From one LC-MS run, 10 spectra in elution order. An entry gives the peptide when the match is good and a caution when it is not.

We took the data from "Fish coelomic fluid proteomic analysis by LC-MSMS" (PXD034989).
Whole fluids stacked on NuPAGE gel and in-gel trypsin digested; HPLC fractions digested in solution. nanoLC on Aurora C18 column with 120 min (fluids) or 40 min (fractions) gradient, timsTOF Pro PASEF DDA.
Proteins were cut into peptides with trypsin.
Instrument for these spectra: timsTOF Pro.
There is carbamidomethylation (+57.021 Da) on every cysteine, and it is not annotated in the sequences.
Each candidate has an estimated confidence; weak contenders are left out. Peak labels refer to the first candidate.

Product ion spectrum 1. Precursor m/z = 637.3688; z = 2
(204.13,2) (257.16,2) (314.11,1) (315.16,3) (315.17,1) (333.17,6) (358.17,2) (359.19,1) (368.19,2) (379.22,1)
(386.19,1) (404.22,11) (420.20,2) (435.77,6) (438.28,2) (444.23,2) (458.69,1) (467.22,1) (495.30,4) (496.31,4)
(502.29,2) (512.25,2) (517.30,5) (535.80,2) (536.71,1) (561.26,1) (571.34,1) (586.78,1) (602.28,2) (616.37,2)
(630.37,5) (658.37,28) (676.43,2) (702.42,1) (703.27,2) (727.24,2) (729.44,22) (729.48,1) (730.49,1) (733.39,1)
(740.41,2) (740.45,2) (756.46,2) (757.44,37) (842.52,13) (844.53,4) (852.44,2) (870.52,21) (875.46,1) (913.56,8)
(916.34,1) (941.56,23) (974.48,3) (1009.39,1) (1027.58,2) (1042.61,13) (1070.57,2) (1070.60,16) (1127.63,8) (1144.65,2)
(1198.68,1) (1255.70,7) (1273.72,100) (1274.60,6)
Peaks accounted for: y2+ +GK = 204.13, y3+ +E = 333.17, y4+ +A = 404.22, y5+ +I = 517.30, y6+ +V = 616.37, b4+ = 438.28, b5+ +G = 495.30, b6+ +Y = 658.37, b7+ +V = 757.44, b7++ = 379.22, b8+ +I = 870.52, b8++ = 435.77, b9+ +A = 941.56, b10+ +E = 1070.60, b10++ = 535.80, b11+ +G = 1127.63, y3-H2O+ = 315.16, b7-NH3+ = 740.41, a6+ = 630.37, a7+ = 729.44, a8+ = 842.52, a9+ = 913.56, a10+ = 1042.61, parent+ = 1273.72
Proposed peptide: RLPAGYVIAEGK 99%

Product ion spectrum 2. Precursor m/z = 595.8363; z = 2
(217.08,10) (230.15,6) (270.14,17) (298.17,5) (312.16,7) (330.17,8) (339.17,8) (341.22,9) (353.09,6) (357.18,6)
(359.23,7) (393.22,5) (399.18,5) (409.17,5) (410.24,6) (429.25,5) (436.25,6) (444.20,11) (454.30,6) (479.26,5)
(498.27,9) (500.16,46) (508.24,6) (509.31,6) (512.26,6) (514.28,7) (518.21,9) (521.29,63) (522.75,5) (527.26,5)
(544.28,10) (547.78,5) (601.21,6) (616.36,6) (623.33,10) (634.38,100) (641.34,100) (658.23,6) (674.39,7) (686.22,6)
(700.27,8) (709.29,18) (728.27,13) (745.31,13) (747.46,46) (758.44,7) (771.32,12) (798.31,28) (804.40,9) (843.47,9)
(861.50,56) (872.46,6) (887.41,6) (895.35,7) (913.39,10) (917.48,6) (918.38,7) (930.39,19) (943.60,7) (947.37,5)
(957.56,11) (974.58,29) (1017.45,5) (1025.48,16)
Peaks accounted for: y5+ = 521.29, y6+ +L = 634.38, y7+ +I = 747.46, y8+ +N = 861.50, y9+ +L = 974.58, b2+ +SE = 217.08, b3+ +L = 330.17, b4+ +N = 444.20, y2-H2O+ = 230.15, y6-H2O+ = 616.36, y9-NH3+ = 957.56, b3-H2O+ = 312.16, internal LNI = 341.22, internal ELN = 357.18, internal LNIL = 454.30
Proposed peptide: SELNILSSVTK 99%

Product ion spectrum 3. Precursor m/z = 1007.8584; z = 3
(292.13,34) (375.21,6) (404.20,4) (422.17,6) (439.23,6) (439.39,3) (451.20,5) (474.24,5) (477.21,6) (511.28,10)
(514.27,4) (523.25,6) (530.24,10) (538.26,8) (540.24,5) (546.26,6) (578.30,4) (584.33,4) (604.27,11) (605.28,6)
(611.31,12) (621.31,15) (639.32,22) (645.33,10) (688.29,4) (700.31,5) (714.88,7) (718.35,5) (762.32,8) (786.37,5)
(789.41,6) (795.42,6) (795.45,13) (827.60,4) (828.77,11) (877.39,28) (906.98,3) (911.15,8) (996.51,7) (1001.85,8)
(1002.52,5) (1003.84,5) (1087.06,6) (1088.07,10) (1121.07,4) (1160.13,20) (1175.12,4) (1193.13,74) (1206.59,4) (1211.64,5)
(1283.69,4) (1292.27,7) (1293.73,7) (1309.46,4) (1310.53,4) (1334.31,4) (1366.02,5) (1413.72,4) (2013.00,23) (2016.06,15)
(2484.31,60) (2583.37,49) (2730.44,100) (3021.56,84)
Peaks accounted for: y20++ = 1087.06, y23+ +TPL = 2484.31, y24+ +V = 2583.37, y25+ +F = 2730.44, b2+ +YQ = 292.13, b4+ +FV = 538.26, b5+ +T = 639.32, y24-NH3++ = 1283.69, b3-NH3+ = 422.17, b5-H2O+ = 621.31, b6-H2O+ = 718.35, parent-H2O+++ = 1001.85, parent+ = 3021.56, internal PLTSM[Oxidation] = 546.26, internal PLTSM[Oxidation]V = 645.33
Proposed peptide: YQFVTPLTSM[Oxidation]VVTKPQEGDVEVANKPK 60%; else anything else 40%

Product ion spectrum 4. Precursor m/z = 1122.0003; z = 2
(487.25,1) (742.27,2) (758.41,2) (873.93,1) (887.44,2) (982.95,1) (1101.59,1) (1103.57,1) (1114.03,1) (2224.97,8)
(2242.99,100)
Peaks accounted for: y5+ = 487.25, y8+ +ITG = 758.41, y9+ +E = 887.44, y11+ +TL = 1101.59, b6+ = 742.27, y19-NH3++ = 982.95, parent+ = 2242.99
Proposed peptide: M[Oxidation]NTYDTGDEVTLEITGDPGAK 90%

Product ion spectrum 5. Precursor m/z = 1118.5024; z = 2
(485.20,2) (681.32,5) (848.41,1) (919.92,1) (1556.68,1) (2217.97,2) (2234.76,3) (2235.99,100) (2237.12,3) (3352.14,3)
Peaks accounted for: y7+ = 848.41, y15++ = 919.92, b5+ = 485.20, b7+ +PV = 681.32, parent+ = 2235.99
Proposed peptide: NPDASPVPWCYTTDQTVER 60%; else anything else 40%

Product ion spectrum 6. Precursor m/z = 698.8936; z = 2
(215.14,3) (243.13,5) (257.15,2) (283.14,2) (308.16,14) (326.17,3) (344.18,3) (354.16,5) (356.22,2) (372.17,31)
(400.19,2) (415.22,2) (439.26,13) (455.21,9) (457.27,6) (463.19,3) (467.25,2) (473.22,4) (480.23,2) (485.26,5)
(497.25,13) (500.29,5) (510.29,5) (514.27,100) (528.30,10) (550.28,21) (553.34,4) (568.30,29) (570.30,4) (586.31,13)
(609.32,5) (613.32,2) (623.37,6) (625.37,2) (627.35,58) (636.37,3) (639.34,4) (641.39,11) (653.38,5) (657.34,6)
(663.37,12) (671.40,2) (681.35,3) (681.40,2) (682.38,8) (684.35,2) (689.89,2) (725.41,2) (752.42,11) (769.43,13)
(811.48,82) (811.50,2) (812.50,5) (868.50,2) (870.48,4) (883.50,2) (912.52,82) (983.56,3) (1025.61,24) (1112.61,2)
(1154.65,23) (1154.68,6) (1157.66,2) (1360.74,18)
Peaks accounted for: y4+ = 514.27, y5+ +L = 627.35, y7+ +LA = 811.48, y8+ +T = 912.52, y9+ +L = 1025.61, y10+ +E = 1154.65, b2+ +EI = 243.13, b3+ +E = 372.17, b4+ +L = 485.26, b5+ +T = 586.31, y3-NH3+ = 400.19, y4-NH3+ = 497.25, y11-H2O++ = 625.37, b3-H2O+ = 354.16, b4-H2O+ = 467.25, b5-H2O+ = 568.30, b7-H2O+ = 752.42, a2+ = 215.14, a3+ = 344.18, a4+ = 457.27, parent-H2O++ = 689.89, internal IEL = 356.22
Proposed peptide: EIELTLALPNQR 90%; else EIELTALLPNQR 5%
These differ by one swap of neighbours.

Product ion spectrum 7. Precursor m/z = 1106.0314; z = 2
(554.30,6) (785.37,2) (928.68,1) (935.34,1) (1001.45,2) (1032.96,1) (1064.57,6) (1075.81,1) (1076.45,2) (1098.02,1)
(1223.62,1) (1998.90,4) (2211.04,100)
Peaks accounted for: y4+ = 554.30, y8+ = 1064.57, y18+ = 1998.90, b8+ = 785.37, b11+ +M[Oxidation]GS = 1076.45, parent+ = 2211.04
Proposed peptide: IVGGEEAEM[Oxidation]GSAPWQVMLYK 90%

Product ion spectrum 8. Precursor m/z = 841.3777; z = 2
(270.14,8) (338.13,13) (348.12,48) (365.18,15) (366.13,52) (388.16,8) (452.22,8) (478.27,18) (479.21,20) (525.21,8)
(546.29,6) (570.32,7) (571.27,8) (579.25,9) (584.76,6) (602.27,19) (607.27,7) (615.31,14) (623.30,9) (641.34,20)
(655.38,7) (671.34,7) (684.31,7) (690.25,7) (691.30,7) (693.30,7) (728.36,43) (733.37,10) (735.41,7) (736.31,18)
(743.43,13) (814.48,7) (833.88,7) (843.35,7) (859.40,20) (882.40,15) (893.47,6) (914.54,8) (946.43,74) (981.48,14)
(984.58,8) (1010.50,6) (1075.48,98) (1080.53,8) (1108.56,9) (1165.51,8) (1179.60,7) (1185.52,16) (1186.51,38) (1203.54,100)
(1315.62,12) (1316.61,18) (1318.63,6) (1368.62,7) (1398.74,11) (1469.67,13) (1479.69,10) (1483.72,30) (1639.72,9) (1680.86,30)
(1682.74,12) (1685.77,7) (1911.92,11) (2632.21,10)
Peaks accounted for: y3+ +MSK = 365.18, y4+ +L = 478.27, y5+ +Y = 641.34, y6+ +S = 728.36, y7+ +M = 859.40, y8+ +S = 946.43, y9+ +E = 1075.48, y10+ +Q = 1203.54, y10++ = 602.27, y11+ +I = 1316.61, y12+ +Y = 1479.69, b3+ +DSY = 366.13, b4+ +I = 479.21, b5+ +Q = 607.27, b6+ +E = 736.31, y10-H2O+ = 1185.52, y10-NH3+ = 1186.51, b3-H2O+ = 348.12, a3+ = 338.13
Proposed peptide: DSYIQESMSYLMSK 99%

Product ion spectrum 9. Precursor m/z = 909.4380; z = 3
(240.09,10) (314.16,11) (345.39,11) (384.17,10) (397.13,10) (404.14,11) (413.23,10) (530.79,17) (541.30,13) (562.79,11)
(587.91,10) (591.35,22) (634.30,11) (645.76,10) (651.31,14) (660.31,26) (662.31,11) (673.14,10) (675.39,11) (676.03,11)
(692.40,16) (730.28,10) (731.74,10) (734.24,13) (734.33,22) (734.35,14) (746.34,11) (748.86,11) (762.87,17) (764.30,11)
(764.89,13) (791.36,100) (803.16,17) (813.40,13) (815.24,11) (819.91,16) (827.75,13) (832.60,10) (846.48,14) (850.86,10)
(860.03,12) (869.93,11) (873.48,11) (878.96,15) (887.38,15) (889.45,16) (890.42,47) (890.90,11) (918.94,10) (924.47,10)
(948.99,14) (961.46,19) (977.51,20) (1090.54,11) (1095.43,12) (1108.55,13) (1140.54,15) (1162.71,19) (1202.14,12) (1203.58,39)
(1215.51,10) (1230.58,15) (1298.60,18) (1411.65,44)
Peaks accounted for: y6+ = 734.33, y7+ +G = 791.36, y8+ +V = 890.42, y9+ +A = 961.46, y11+ +IE = 1203.58, b6+ = 591.35, b7+ +T = 692.40, b9+ +PG = 846.48, b10+ +M = 977.51, y25-NH3++ = 1298.60
Proposed peptide: LPSPPVTPGMECSGIIEAVGEDVTDR 90%

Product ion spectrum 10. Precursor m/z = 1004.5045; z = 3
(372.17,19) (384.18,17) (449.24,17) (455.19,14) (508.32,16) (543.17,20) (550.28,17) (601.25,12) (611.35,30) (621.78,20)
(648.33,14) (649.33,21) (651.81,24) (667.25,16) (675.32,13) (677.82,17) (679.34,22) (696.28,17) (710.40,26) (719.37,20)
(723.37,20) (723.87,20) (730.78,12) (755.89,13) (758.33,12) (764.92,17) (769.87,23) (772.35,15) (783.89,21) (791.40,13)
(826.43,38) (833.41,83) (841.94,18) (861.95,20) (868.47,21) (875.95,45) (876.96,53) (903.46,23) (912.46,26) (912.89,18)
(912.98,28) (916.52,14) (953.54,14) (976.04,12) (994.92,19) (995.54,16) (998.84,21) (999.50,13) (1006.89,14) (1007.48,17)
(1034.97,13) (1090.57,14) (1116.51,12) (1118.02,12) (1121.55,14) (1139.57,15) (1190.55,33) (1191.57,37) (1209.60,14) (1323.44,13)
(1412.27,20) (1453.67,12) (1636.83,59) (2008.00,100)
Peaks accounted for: y5+ = 449.24, y7+ +AQ = 648.33, y8+ +A = 719.37, y9+ +N = 833.41, y12+ +EEV = 1190.55, y15++ +ALA = 723.37, b12++ = 677.82, b14++ +LV = 783.89, b16++ +AL = 875.95, y14-NH3++ = 679.34, b23-NH3++ = 1209.60, parent-NH3+++ = 998.84, y15++ M+1 = 723.87
Proposed peptide: LPKPWSQSDADELVALAEEVNAAQSGSAK 90%